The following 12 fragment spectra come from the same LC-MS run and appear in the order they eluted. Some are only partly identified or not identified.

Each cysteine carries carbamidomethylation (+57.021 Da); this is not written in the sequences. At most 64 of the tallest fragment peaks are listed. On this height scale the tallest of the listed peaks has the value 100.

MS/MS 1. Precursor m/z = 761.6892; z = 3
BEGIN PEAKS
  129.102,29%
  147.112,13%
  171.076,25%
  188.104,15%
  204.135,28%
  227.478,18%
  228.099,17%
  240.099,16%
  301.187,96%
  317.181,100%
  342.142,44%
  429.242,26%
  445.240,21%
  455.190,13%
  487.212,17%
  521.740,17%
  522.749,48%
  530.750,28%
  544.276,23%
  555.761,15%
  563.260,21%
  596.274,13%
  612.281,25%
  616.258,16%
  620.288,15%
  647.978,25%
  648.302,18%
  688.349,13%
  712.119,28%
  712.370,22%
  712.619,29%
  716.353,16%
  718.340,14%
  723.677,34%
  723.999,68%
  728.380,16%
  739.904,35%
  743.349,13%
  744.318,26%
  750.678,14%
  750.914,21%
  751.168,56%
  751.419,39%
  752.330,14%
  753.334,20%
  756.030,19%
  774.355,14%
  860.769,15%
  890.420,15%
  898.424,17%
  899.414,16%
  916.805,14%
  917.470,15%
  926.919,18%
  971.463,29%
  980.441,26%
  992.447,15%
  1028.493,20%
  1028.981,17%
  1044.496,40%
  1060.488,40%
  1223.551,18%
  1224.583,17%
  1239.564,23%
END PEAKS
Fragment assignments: 147.112 is y1 +K, 204.135 is y2 +G, 317.181 is y3 +P[+15.9949], 445.240 is y5 +GA, 716.353 is y8 +GVD, 890.420 is y10 +SS, 1044.496 is y12 +PG, 522.749 is y12++, 971.463 is y21++, 1028.493 is y23++ +GG, 723.677 is y24+++ +P[+15.9949], 228.099 is b3 +GGP[+15.9949], 342.142 is b5 +GG, 455.190 is b6 +P[+15.9949], 555.761 is b13++, 1239.564 is b14 +E, 620.288 is b14++, 129.102 is y1-H2O
Plausible peptides:
1. GGP[+15.9949]GGP[+15.9949]GP[+15.9949]KGDKGEPGSSGVDGAP[+15.9949]GK, 0.25
2. GGP[+15.9949]GGP[+15.9949]GPKGDKGEP[+15.9949]GSSGVDGAP[+15.9949]GK, 0.10
The fragments leave the site open.

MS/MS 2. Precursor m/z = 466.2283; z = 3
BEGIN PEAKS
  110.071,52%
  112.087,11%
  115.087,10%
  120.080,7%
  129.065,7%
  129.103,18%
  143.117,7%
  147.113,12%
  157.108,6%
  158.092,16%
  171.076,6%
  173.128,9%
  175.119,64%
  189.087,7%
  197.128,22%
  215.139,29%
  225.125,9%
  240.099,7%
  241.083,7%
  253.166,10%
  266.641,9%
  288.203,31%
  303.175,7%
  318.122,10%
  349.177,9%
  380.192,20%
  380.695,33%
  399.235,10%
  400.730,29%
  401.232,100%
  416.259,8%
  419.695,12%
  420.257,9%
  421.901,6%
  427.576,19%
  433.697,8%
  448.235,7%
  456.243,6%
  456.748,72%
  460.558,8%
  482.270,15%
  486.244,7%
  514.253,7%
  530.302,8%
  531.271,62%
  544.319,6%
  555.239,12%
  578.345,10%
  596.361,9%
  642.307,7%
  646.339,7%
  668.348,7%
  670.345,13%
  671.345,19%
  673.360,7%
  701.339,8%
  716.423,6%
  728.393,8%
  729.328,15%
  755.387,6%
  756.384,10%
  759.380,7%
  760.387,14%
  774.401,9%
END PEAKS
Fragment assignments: 175.119 is y1 +R, 288.203 is y2 +L, 668.348 is y5 +HQN[+0.9840], 755.387 is y6 +S, 482.270 is b4, 642.307 is b5 +C, 729.328 is b6 +S, 433.697 is b7++ +H, 555.239 is b9++ +QN[+0.9840], 157.108 is y1-H2O, 158.092 is y1-NH3, 514.253 is y4-NH3, 701.339 is a6, 460.558 is p-NH3+++, 110.071 is imm H, 112.087 is imm R-NH3
Plausible peptides:
1. RPIDCSHQN[+0.9840]LR, 0.90
2. RPIDCSHQ[+0.9840]NLR, 0.10
The fragments leave the site open.

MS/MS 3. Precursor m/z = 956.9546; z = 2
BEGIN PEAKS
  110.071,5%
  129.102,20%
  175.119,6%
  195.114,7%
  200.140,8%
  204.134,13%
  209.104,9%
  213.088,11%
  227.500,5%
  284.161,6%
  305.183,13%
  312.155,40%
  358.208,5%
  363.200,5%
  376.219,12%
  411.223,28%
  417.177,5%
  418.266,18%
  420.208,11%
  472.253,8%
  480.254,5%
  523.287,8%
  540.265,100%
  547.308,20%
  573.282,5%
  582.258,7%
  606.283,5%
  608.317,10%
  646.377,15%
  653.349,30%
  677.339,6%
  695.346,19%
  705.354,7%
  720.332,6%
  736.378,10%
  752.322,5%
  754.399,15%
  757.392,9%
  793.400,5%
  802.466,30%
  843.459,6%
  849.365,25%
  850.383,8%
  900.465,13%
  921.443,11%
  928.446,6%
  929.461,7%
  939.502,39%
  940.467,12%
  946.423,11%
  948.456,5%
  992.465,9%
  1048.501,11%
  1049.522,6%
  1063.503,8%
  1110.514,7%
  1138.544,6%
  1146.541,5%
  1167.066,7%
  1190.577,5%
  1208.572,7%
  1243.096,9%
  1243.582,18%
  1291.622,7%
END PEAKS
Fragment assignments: 204.134 is y2 +GK, 420.208 is y4 +SE, 705.354 is y6 +WV, 1190.577 is y11, 129.102 is y1-H2O, 312.155 is b3-H2O, 110.071 is imm H
Plausible peptides:
1. DTIQHQQ[+0.9840]GEAVWVSEGK, 0.45
2. DTIQ[+0.9840]HQQGEAVWVSEGK, 0.05
3. DTIQHQ[+0.9840]QGEAVWVSEGK, 0.05
The fragments leave the site open.

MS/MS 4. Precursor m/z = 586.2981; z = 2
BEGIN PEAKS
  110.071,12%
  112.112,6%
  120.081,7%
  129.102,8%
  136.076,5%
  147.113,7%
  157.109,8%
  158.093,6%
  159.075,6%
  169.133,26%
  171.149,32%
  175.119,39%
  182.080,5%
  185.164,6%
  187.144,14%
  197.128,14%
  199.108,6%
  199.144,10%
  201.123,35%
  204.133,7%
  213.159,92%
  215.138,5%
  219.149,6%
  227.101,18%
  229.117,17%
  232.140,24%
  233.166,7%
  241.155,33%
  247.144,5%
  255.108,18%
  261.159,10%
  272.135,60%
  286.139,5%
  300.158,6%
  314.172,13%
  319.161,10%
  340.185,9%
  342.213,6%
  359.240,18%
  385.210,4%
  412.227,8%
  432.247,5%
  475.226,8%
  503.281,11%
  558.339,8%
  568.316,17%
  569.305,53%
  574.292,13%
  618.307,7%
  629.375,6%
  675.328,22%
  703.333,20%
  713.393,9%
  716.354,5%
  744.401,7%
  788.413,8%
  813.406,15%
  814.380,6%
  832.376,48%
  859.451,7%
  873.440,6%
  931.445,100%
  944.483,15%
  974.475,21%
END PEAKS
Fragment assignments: 175.119 is y1 +R, 232.140 is y2 +G, 475.226 is y4 +QD, 574.292 is y5 +V, 703.333 is y6 +E, 832.376 is y7 +E, 931.445 is y8 +V, 241.155 is b2 +[+26.0157]-TI, 157.109 is y1-H2O, 158.093 is y1-NH3, 213.159 is a2
Plausible peptides:
1. [+26.0157]-TIVEEVQDGR, 0.80

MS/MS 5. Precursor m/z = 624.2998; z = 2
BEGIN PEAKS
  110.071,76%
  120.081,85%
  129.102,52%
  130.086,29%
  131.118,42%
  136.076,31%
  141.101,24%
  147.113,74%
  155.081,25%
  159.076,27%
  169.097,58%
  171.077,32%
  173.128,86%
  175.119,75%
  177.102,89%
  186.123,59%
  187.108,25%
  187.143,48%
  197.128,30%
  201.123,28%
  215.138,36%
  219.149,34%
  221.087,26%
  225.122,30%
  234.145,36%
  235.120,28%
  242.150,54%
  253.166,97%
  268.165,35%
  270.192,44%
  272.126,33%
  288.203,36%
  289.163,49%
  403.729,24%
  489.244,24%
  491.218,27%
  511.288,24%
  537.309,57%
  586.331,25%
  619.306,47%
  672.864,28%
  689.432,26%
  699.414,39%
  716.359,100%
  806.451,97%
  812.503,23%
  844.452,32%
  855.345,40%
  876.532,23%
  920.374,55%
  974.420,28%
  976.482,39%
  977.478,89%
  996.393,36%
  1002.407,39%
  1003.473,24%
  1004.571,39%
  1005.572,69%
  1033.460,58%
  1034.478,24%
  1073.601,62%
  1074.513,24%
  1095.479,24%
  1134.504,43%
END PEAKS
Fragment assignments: 147.113 is y1 +K, 920.374 is y7, 1033.460 is y8 +L, 1134.504 is y9 +T, 215.138 is b2 +LT, 855.345 is b7, 1002.407 is b8 +F, 129.102 is y1-H2O, 130.086 is y1-NH3, 197.128 is b2-H2O, 187.143 is a2, 974.420 is a8, 120.081 is imm F
Plausible peptides:
1. LTLSCEEFVK + a sodium ion in place of a proton (+21.982 Da) (site open), 0.90

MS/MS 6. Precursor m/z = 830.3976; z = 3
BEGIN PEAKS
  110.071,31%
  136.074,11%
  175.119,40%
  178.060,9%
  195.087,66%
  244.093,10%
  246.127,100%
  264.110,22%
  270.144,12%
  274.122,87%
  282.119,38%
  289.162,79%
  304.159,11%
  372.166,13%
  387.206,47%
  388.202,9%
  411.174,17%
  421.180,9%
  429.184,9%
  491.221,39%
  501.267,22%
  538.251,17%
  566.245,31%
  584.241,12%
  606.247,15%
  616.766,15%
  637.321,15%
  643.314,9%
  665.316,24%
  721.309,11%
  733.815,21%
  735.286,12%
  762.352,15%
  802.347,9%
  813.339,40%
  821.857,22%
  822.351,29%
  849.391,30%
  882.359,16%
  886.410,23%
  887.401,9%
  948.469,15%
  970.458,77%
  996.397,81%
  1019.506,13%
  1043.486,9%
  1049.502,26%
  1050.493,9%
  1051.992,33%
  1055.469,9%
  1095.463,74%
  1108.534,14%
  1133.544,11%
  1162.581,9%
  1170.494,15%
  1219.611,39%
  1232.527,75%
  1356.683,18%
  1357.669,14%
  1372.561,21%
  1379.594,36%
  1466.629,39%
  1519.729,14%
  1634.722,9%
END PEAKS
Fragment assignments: 175.119 is y1 +R, 304.159 is y2 +E, 762.352 is y6, 849.391 is y7 +S, 948.469 is y8 +V, 1049.502 is y9 +T, 1162.581 is y10 +L, 1219.611 is y11 +G, 1356.683 is y12 +H, 1519.729 is y13 +Y, 886.410 is y15++ +HD, 1051.992 is y18++ +YPA, 1108.534 is y19++ +I, 274.122 is b2 +CL, 387.206 is b3 +I, 970.458 is b8, 643.314 is y5-H2O, 1043.486 is y18-NH3++, 246.127 is a2, 421.180 is PAHD internal, 584.241 is PAHDY internal, 110.071 is imm H, 136.074 is imm Y
Plausible peptides:
1. CLIYPAHDYHGLTVSTVEEER, 0.99

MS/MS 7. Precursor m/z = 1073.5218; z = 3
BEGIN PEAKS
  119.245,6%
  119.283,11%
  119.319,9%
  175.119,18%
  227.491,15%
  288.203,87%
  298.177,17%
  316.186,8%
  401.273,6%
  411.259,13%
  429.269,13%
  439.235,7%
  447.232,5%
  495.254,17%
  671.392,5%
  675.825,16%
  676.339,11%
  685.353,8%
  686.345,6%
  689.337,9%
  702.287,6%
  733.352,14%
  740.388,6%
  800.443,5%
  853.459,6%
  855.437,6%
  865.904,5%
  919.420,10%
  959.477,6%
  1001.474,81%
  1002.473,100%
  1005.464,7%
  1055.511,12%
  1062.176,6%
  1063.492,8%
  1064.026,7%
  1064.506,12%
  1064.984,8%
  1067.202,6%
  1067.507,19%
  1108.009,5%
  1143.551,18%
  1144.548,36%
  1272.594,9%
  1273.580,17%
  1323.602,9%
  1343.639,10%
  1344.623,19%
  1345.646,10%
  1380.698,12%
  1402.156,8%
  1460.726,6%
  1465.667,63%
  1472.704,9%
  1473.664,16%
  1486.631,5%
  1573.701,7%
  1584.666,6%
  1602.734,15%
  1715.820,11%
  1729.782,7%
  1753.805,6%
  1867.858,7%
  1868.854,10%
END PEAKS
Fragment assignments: 175.119 is y1 +R, 288.203 is y2 +L, 495.254 is y8++, 675.825 is y11++ +FVD, 733.352 is y12++ +D, 919.420 is y16++, 439.235 is b8++, 1380.698 is b12, 1867.858 is b17, 686.345 is y6-H2O, 1344.623 is y23-NH3++, 1067.507 is p-NH3+++, 1868.854 is b17 isotope
Plausible peptides:
1. ASTRPVHQIQFDEGADDFVDREETADLR at M+1, 0.90

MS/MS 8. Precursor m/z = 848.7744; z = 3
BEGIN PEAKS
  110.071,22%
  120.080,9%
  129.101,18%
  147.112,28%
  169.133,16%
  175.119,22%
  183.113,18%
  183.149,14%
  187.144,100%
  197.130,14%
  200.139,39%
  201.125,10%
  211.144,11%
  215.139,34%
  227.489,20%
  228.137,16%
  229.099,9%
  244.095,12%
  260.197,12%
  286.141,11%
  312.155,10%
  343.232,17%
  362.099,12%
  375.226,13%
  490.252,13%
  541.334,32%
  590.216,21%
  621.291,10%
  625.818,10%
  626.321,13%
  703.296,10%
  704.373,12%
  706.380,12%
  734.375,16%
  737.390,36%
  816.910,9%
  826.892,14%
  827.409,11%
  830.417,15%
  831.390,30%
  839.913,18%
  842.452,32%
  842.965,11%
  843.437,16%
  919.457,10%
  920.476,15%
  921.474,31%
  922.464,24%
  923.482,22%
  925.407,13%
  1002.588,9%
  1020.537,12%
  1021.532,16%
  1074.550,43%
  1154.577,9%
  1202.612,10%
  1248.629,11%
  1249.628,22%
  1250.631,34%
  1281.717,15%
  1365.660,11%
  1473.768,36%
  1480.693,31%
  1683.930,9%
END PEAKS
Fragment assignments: 147.112 is y1 +K, 1002.588 is y8, 1473.768 is y12, 737.390 is y12++, 1683.930 is y14 +PI, 842.452 is y14++, 228.137 is b2 +QV, 129.101 is y1-H2O, 312.155 is b3-NH3, 200.139 is a2
Plausible peptides:
1. QVTSSEDLPIPMENPYKEPLKK at M+1, 0.60

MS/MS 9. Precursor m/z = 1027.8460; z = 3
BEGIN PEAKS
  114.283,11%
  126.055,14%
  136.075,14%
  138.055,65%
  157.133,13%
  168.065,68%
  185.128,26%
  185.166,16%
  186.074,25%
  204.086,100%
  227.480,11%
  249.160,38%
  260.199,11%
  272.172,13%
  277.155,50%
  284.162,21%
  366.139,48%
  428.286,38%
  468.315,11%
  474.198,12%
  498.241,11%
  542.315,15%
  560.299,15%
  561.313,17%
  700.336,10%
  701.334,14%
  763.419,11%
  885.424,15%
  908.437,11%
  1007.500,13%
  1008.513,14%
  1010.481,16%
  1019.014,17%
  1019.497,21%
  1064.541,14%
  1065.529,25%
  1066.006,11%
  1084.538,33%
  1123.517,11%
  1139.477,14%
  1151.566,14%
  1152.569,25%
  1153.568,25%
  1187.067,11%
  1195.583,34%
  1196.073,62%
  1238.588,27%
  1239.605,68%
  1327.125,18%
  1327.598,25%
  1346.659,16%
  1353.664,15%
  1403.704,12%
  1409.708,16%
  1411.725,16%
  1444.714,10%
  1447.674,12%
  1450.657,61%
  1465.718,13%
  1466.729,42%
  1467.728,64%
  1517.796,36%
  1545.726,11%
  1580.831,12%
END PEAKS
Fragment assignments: nothing assigned
Plausible peptides: no confident match

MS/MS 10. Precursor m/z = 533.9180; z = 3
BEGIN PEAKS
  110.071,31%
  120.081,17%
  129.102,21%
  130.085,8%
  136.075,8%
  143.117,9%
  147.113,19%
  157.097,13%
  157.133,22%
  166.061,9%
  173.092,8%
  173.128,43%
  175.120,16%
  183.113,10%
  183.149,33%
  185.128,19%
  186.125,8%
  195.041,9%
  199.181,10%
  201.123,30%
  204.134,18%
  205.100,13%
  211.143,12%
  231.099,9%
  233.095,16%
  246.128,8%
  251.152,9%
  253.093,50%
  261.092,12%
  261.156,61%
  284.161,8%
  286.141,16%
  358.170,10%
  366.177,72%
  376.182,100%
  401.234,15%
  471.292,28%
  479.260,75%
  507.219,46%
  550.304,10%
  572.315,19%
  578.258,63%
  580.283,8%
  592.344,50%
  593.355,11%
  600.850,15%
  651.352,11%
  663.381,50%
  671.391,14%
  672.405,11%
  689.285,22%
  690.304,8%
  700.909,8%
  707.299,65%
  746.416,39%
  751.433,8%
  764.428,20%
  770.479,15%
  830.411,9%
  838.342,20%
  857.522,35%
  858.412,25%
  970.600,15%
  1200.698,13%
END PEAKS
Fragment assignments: 147.113 is y1 +K, 204.134 is y2 +G, 261.156 is y3 +G, 358.170 is y4 +N[-17.0265], 689.285 is y7 +EAM, 253.093 is b2 +DH, 366.177 is b3 +L, 479.260 is b4 +L, 592.344 is b5 +L, 663.381 is b6 +A, 764.428 is b7 +T, 129.102 is y1-H2O, 130.085 is y1-NH3, 186.125 is y2-H2O, 746.416 is b7-H2O, 690.304 is b13-NH3++, 110.071 is imm H
Plausible peptides:
1. DHLLLATM[+15.9949]EAMN[-17.0265]GGK, 0.70

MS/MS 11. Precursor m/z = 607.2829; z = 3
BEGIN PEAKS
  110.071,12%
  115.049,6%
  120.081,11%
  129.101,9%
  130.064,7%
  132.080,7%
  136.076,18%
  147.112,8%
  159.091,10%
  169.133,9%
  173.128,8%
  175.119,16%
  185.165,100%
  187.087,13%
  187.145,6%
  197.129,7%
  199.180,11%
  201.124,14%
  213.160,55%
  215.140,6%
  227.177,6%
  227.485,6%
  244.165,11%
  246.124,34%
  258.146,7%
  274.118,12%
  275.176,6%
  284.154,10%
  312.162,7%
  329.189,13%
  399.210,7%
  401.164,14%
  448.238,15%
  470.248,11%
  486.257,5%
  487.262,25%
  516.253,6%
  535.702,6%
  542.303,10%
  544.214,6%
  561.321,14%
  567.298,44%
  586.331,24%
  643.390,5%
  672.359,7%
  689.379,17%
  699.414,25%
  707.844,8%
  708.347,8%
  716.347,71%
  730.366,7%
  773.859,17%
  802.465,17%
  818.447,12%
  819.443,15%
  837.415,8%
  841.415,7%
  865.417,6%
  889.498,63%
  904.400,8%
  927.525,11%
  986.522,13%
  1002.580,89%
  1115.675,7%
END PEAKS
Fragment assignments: 175.119 is y1 +R, 399.210 is y3 +HS, 470.248 is y4 +A, 567.298 is y5 +P, 284.154 is y5++, 730.366 is y6 +Y, 716.347 is y11++, 773.859 is y12++ +D, 274.118 is b2 +SW, 904.400 is b7, 707.844 is y11-NH3++, 246.124 is a2, 516.253 is DPFR internal, 110.071 is imm H, 120.081 is imm F, 136.076 is imm Y, 159.091 is imm W, 708.347 is y11-NH3++ isotope
Plausible peptides:
1. SWDPFRDWYPAHSR, 0.99

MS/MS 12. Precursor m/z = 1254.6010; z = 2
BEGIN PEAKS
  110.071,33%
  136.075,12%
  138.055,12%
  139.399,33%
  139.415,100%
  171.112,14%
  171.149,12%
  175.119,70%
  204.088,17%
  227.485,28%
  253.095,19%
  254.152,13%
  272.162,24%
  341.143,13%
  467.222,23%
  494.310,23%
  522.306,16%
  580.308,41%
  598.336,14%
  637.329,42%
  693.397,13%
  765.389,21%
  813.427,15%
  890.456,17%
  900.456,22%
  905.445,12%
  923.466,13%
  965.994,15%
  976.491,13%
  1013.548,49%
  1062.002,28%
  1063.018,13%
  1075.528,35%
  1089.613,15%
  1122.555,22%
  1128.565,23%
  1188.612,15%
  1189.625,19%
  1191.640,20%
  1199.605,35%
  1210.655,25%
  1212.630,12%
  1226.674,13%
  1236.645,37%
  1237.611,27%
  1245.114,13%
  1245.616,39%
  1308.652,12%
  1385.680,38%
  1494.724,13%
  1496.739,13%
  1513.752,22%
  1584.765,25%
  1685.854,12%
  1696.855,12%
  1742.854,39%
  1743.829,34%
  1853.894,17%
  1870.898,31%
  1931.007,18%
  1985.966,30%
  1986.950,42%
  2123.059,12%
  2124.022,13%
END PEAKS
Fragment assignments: 175.119 is y1 +R, 598.336 is y4 +FYL, 813.427 is y6 +SQ, 900.456 is y7 +S, 1013.548 is y8 +L, 1128.565 is y9 +D, 1199.605 is y10 +A, 1385.680 is y11 +W, 1513.752 is y12 +Q, 1584.765 is y13 +A, 1685.854 is y14 +T, 1742.854 is y15 +G, 1870.898 is y16 +Q, 1985.966 is y17 +D, 1062.002 is y18++ +H, 171.112 is b2 +AV, 272.162 is b3 +T, 522.306 is b5 +LH, 637.329 is b6 +D, 765.389 is b7 +Q, 923.466 is b9 +GT, 1122.555 is b11 +AQ, 1308.652 is b12 +W, 1494.724 is b14 +AD, 1496.739 is y12-NH3, 1853.894 is y16-NH3, 254.152 is b3-H2O, 905.445 is b9-H2O, 976.491 is b10-H2O, 494.310 is a5, 1245.114 is p-H2O++, 1245.616 is p-NH3++, 253.095 is HD internal, 467.222 is TLHD internal, 110.071 is imm H, 136.075 is imm Y
Plausible peptides:
1. AVTLHDQGTAQWADLSSQFYLR at M+1, 0.90

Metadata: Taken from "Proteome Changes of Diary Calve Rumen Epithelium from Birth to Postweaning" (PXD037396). Species of origin: Bos taurus. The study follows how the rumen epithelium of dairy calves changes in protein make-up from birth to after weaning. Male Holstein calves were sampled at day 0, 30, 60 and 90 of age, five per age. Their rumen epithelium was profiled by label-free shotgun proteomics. Sample details: strain: Holstein; material: rumen epithelium. Proteins were subjected to digestion with trypsin. Spectra were acquired by HCD fragmentation; the instrument was Q Exactive HF.